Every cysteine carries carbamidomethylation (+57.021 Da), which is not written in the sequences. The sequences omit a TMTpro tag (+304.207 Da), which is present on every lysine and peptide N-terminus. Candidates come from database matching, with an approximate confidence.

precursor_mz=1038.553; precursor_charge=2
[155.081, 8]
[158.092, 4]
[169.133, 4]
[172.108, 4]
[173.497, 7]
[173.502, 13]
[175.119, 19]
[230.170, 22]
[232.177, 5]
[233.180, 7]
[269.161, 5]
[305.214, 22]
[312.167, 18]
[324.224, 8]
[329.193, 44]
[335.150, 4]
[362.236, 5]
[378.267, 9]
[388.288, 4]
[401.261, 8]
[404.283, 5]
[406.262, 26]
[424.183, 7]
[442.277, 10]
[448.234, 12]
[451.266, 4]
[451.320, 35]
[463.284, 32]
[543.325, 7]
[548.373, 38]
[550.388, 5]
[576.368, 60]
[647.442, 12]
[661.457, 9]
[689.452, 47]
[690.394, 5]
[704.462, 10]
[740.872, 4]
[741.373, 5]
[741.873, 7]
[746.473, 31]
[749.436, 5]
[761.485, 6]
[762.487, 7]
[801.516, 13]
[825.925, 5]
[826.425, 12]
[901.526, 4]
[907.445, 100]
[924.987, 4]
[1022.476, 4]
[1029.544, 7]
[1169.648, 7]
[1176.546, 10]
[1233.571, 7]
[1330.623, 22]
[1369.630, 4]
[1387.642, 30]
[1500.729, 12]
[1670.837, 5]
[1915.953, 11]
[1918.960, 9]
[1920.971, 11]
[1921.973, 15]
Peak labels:
  155.081 int(GP)
  158.092 y1-NH3
  175.119 y1
  305.214 intact tag
  312.167 y3-NH3
  329.193 y3
  378.267 a1
  406.262 b1
  424.183 int(PGPGD)
  442.277 y4
  463.284 b2
  543.325 y5
  548.373 a3
  576.368 b3
  661.457 a4
  689.452 b4
  690.394 y6
  746.473 b5
  907.445 y8
  1022.476 y9
  1029.544 prec-H2O²⁺
  1169.648 b10
  1176.546 y11
  1233.571 y12
  1330.623 y13
  1369.630 y14-H2O
  1387.642 y14
  1500.729 y15
  1670.837 y17
Proposed peptide: TGLLGPGPGDGCFTLPGR
Posterior probability: 90%
Modified residues: only the fixed ones; Monoisotopic mass: 2075.0795 Da; Cleavages seen: 14 of 17; Precursor neutral mass: 2075.091 Da

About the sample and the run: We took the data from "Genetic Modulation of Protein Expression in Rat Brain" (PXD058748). Sample organism: Rattus norvegicus. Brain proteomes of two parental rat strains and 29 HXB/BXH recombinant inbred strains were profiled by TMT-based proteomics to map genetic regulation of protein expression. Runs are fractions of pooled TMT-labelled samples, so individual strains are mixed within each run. Sample conditions: material: whole brain. Protease: trypsin. Instrument and fragmentation method: Orbitrap Fusion, HCD.